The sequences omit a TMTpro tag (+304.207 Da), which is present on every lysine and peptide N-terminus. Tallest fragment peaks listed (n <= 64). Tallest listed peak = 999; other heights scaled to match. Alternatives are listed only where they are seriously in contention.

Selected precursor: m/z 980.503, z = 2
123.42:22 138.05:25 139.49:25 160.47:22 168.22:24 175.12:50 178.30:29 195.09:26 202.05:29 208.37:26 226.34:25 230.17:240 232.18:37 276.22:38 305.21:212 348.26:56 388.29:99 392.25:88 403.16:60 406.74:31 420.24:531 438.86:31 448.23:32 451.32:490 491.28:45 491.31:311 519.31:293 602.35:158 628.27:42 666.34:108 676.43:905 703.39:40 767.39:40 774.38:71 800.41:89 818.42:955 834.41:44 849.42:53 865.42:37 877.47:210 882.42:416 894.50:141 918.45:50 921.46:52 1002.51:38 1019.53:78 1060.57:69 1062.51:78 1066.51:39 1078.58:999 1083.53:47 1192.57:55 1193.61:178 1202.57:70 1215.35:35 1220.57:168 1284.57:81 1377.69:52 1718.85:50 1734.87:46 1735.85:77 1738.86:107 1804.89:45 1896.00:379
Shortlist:
  DVM[+15.9949]TDPSW[+31.9898]PQK (confidence 0.90)
PTMs: oxidation on M3 and dioxidation on W8; Chemical formula: C73[13C]14H136N16[15N]4O28S; Explained intensity: 74%; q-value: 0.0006; Protein's organism: Mus musculus
Annotation:
123.42 22 unknown
138.05 25 unknown
139.49 25 unknown
160.47 22 unknown
168.22 24 unknown
175.12 50 unknown
178.30 29 unknown
195.09 26 unknown
202.05 29 unknown
208.37 26 unknown
226.34 25 unknown
230.17 240 unknown
232.18 37 unknown
276.22 38 unknown
305.21 212 intact tag
348.26 56 unknown
388.29 99 unknown
392.25 88 a1
403.16 60 int PSW[+31.9898]
406.74 31 unknown
420.24 531 b1
438.86 31 unknown
448.23 32 unknown
451.32 490 y1
491.28 45 unknown
491.31 311 a2
519.31 293 b2
602.35 158 b3-CH4SO
628.27 42 int PSW[+31.9898]PQ
666.34 108 b3
676.43 905 y3
703.39 40 b4-CH4SO
767.39 40 b4
774.38 71 unknown
800.41 89 unknown
818.42 955 b5-CH4SO
834.41 44 unknown
849.42 53 unknown
865.42 37 unknown
877.47 210 y4-NH3
882.42 416 b5
894.50 141 y4
918.45 50 unknown
921.46 52 unknown
1002.51 38 b7-CH4SO
1019.53 78 unknown
1060.57 69 y6-H2O
1062.51 78 unknown
1066.51 39 b7
1078.58 999 y6
1083.53 47 unknown
1192.57 55 unknown
1193.61 178 y7
1202.57 70 unknown
1215.35 35 unknown
1220.57 168 b8-CH4SO
1284.57 81 b8
1377.69 52 y9-CH4SO
1718.85 50 unknown
1734.87 46 unknown
1735.85 77 unknown
1738.86 107 unknown
1804.89 45 unknown
1896.00 379 unknown

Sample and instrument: The sample material stems from Mus musculus. Conditions of this sample: strain: C57BL/6J; genotype: wild type; mixed in run: ages 6, 15, 24 and 30 months. Protein digestion was performed with trypsin. Which instrument? Orbitrap Fusion Lumos.